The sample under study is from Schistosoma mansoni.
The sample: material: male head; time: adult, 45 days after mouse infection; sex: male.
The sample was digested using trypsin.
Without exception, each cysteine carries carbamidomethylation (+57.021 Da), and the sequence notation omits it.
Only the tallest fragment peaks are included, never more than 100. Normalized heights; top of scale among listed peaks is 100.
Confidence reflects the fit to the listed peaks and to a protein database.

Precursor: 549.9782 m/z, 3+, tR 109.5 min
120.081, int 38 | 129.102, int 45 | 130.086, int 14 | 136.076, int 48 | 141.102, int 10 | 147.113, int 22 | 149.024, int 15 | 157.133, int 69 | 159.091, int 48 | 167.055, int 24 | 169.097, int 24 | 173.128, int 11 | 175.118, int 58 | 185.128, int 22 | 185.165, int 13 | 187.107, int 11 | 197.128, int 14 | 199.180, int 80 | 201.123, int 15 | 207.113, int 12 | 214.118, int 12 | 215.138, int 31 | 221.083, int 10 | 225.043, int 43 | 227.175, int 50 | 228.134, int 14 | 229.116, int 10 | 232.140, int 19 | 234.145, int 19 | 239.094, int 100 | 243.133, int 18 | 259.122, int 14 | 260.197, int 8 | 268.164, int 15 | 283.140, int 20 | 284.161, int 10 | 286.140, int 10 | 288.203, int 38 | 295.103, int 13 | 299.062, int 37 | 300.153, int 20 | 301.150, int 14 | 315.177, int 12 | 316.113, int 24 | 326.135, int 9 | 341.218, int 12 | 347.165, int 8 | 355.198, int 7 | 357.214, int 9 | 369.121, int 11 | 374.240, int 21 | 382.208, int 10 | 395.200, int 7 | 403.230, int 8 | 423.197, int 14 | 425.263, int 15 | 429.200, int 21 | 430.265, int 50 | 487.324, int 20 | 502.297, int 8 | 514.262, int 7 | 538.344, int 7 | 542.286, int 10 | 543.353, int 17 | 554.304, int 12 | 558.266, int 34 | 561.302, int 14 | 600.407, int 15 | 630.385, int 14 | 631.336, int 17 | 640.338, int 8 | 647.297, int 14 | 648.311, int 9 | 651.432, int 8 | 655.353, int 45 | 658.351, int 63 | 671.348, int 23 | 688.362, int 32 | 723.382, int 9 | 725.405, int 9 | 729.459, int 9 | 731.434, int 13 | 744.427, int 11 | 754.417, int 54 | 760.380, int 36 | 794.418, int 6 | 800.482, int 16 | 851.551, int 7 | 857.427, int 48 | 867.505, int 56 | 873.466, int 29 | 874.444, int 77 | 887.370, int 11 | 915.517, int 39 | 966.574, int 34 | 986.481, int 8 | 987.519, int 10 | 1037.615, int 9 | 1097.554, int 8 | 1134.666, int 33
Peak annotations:
y1 +R: 175.118
y3 +LH: 425.263
y4 +E: 554.304
y5 +T: 655.353
y6 +V: 754.417
y7 +I: 867.505
y8 +V: 966.574
y9 +A: 1037.615
y10 +P: 1134.666
b2 +VN: 214.118
b3 +S: 301.150
b5 +VN: 514.262
b3-H2O: 283.140
b4-H2O: 382.208
Proposed peptides:
* VNSVNPAVIVTELHR	firm
Bonds covered: 11 of 14; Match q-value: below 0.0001; Protein's organism: Schistosoma mansoni; Measured neutral mass: 1646.913 Da